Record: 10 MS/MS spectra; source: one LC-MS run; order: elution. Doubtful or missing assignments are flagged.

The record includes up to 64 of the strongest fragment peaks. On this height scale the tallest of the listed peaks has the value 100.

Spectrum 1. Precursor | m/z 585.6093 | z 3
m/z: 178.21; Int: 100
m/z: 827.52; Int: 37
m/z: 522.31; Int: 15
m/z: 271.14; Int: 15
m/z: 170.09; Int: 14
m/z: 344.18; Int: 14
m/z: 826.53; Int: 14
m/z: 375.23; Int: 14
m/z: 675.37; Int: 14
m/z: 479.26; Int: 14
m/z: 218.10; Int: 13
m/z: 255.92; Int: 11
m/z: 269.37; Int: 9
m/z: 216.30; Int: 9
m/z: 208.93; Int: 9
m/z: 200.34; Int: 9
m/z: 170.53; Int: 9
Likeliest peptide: NMSEAQSK[GG]NEFLSR
Assignment confidence: 0.60
Neutral mass: 1753.806 Da
Matched peaks:
218.10	a2
375.23	y3
522.31	y4

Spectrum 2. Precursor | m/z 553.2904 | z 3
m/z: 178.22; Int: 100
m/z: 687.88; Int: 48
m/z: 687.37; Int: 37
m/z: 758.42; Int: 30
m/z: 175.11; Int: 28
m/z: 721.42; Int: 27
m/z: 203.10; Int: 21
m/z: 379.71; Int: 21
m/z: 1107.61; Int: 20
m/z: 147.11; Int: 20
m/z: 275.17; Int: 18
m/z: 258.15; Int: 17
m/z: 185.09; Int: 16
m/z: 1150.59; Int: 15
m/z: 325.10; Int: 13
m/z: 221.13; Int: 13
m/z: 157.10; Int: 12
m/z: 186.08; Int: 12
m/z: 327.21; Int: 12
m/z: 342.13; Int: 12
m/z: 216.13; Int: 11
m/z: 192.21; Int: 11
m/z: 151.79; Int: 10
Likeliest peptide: TTSNFSGK[GG]GYIIQK
Assignment confidence: 0.90
Intensity explained: 32%; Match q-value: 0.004; From protein: Ribosome quality control complex subunit NEMF (NEMF, O60524); Neutral mass: 1656.849 Da
Matched peaks:
147.11	y1
175.11	a2
185.09	b2-H2O
203.10	b2
258.15	y2-NH3
275.17	y2
721.42	y6
1107.61	y9

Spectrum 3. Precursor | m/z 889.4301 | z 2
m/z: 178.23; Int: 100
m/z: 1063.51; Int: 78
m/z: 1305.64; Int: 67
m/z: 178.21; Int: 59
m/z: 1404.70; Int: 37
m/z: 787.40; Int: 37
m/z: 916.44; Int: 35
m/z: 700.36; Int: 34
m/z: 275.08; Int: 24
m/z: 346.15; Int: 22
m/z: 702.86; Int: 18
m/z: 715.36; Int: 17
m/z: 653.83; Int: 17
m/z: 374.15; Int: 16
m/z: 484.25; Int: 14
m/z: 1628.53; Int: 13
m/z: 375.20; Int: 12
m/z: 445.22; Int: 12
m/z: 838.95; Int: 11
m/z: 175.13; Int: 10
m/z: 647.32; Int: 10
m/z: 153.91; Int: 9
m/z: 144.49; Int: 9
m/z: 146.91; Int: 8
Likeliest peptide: GC[Carbamidomethyl]GVVK[GG]FESPEVAER
Assignment confidence: 0.99
Intensity explained: 54%; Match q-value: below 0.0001; From protein: Heterogeneous nuclear ribonucleoprotein M (HNRNPM, P52272); Neutral mass: 1776.846 Da
Matched peaks:
275.08	b3
346.15	a4
374.15	b4
375.20	y3
700.36	y6
702.86	y11²⁺
715.36	b6
787.40	y7
916.44	y8
1063.51	y9
1305.64	y10

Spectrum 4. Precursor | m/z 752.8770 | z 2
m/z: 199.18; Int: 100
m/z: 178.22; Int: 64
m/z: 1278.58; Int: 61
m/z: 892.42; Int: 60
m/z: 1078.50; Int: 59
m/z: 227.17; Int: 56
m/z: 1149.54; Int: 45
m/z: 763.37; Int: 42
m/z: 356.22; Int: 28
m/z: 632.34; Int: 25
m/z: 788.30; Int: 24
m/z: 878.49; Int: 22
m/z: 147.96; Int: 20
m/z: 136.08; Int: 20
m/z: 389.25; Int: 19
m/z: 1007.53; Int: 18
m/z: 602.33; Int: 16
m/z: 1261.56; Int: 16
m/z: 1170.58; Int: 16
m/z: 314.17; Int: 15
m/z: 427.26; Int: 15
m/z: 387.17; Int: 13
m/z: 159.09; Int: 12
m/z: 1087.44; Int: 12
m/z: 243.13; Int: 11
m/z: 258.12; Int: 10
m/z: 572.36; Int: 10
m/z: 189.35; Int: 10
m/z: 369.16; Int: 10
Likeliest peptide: ILEAWEMNEK[GG]K
Assignment confidence: 0.80
Runners-up: ILEAWEMNEKK[GG] (0.20)
The doubt is over which residue is modified.
From protein: Serine/threonine-protein phosphatase 6 regulatory subunit 3 (PPP6R3, Q5H9R7); Neutral mass: 1503.739 Da
Matched peaks (top candidate):
159.09	imm. W
199.18	a2
227.17	b2
243.13	int LE
258.12	int AW
314.17	int LEA
356.22	b3
389.25	y2
427.26	b4
632.34	y4
763.37	y5
892.42	y6
1078.50	y7
1149.54	y8
1261.56	y9-NH3
1278.58	y9

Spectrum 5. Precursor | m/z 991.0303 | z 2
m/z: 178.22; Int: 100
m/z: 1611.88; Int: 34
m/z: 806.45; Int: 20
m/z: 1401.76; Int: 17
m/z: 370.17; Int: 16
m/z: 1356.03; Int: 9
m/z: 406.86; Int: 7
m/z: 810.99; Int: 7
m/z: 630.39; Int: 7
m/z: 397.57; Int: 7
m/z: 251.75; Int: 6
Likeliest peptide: SPGQPIGSC[Carbamidomethyl]SPLGLK[GG]LQK
Assignment confidence: 0.55
Neutral mass: 1980.046 Da
Matched peaks:
370.17	b4
630.39	y4
806.45	y14²⁺
1401.76	y12
1611.88	y14

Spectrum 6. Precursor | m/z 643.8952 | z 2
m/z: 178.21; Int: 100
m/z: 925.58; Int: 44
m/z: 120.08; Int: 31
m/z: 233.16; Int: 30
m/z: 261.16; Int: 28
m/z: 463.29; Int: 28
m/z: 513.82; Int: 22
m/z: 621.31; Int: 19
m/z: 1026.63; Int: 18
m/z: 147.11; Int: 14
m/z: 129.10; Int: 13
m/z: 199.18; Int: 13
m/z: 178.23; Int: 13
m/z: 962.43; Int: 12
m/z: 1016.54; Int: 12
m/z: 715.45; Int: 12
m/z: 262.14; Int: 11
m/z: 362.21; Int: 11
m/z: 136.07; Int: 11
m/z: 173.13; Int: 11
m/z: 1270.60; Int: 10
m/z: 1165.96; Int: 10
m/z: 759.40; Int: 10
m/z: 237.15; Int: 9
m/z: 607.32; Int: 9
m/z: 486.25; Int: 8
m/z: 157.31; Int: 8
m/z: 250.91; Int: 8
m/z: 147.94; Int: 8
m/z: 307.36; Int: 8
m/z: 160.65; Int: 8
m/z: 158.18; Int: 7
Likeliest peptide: FLTPLK[GG]NLVK
Assignment confidence: 0.90
Intensity explained: 45%; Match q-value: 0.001; From protein: N-alpha-acetyltransferase 15, NatA auxiliary subunit (NAA15, Q9BXJ9); Neutral mass: 1285.776 Da
Matched peaks:
120.08	imm. F
129.10	y1-H2O
147.11	y1
233.16	a2
261.16	b2
362.21	b3
463.29	y7²⁺
513.82	y8²⁺
715.45	y5
925.58	y7
1026.63	y8

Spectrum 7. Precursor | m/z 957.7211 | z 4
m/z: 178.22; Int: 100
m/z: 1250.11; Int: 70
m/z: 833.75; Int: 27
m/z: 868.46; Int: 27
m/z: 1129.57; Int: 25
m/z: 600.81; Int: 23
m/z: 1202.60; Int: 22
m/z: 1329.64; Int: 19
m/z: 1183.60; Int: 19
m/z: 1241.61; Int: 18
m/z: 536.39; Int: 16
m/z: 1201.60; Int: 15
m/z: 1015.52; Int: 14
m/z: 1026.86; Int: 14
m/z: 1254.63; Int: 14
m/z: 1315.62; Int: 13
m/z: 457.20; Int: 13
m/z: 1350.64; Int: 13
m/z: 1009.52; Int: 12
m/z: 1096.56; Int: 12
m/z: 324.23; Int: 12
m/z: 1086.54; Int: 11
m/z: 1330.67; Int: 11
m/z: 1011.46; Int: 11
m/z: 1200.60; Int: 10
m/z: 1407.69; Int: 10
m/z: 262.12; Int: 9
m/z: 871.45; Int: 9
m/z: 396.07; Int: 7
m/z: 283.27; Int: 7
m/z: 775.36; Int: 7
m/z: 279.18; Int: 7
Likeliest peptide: IPLIVC[Carbamidomethyl]GDFNAEPTEEVYK[GG]HFASSSLNLNSAYK
Assignment confidence: 0.85
Intensity explained: 57%; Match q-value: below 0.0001; From protein: Nocturnin (NOCT, Q9UK39); Neutral mass: 3826.855 Da
Matched peaks:
262.12	int FN
324.23	b3
457.20	int EPTE
536.39	b5
833.75	y21³⁺
868.46	b8
1009.52	y9
1015.52	b9
1086.54	y18²⁺
1096.56	y10
1129.57	b10
1183.60	y11
1200.60	b11
1201.60	y20²⁺
1241.61	y21-NH3²⁺
1250.11	y21²⁺
1254.63	y12
1329.64	b12

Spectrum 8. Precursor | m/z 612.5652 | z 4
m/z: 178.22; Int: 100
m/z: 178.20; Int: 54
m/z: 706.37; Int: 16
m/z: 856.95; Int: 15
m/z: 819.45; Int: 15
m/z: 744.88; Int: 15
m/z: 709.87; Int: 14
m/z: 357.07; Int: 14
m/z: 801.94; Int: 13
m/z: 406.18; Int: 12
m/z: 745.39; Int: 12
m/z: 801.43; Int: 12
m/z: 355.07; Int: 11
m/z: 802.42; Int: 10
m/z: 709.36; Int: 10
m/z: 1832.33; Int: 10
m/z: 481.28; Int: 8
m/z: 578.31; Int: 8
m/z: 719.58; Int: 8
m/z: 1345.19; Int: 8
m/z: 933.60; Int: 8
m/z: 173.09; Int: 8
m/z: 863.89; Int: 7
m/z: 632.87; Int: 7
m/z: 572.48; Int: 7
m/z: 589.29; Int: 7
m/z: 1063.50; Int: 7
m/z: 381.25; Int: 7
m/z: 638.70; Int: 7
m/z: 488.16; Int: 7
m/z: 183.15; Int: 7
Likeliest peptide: TSPDAFVQLALQLAHYK[GG]DMGK
Assignment confidence: 0.50
Runners-up: TSPDAFVQLALQLAHYKDMGK[GG] (0.05)
The doubt is over which residue is modified.
Neutral mass: 2446.232 Da
Matched peaks (top candidate):
709.36	y11²⁺
709.87	y11²⁺ M+1
744.88	y12²⁺
801.43	y13²⁺
801.94	y13²⁺ M+1
856.95	y14-NH3²⁺
1063.50	y8

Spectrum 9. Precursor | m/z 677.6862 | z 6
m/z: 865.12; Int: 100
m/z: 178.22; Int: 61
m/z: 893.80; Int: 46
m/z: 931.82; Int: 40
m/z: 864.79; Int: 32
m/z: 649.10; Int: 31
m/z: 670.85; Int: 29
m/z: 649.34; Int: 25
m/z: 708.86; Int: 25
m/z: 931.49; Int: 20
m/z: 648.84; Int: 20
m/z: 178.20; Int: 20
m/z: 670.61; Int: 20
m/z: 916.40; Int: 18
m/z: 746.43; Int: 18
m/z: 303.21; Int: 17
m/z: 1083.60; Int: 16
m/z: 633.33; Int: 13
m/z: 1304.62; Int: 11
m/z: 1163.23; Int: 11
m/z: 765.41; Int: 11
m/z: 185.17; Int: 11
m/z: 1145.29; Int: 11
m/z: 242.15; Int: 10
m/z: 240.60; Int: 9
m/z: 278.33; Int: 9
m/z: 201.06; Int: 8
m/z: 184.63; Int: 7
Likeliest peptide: NNWEK[GG]EIAAVISPELEHLDKTLPTMNNLISQDKR
Assignment confidence: 0.45
Runners-up: NNWEKEIAAVISPELEHLDK[GG]TLPTMNNLISQDKR (0.15)
The doubt is over which residue is modified.
Neutral mass: 4060.074 Da
Matched peaks (top candidate):
303.21	y2
633.33	y5
708.86	y12²⁺
765.41	y13²⁺
864.79	y22³⁺
893.80	y23³⁺
931.49	y24³⁺
931.82	y24³⁺ M+1

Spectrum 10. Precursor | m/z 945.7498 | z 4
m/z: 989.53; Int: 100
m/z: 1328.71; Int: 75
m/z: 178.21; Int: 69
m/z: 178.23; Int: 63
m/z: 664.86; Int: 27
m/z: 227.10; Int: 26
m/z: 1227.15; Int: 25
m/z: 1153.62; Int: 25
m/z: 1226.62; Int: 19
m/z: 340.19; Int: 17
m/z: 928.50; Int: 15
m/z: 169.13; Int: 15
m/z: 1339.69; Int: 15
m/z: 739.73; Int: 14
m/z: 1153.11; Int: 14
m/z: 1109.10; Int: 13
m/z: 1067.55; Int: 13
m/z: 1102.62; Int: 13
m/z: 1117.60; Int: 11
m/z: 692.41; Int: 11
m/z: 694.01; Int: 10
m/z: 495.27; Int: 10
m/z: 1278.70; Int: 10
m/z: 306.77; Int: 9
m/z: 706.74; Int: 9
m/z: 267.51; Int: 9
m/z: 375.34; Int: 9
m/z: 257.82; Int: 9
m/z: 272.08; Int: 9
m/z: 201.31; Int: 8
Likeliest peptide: VPPLVWK[GG]LGWSPKPGGDFGTAFPEIPVEFLQEK
Assignment confidence: 0.40
Runners-up: VPPLVWKLGWSPK[GG]PGGDFGTAFPEIPVEFLQEK (0.20)
The doubt is over which residue is modified.
Neutral mass: 3778.970 Da
Matched peaks (top candidate):
169.13	a2
227.10	int PE
340.19	int PEI
495.27	y8²⁺
664.86	y11²⁺
692.41	b6
989.53	y8
1102.62	y9
1109.10	b20-NH3²⁺
1117.60	b20²⁺
1153.11	b21²⁺
1153.62	b21²⁺ M+1
1328.71	y11
1339.69	b24²⁺

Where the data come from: Organism(s): Homo sapiens. Cleaved with trypsin. The peptide ions were fragmented by HCD; the mass spectrometer was Orbitrap Fusion Lumos.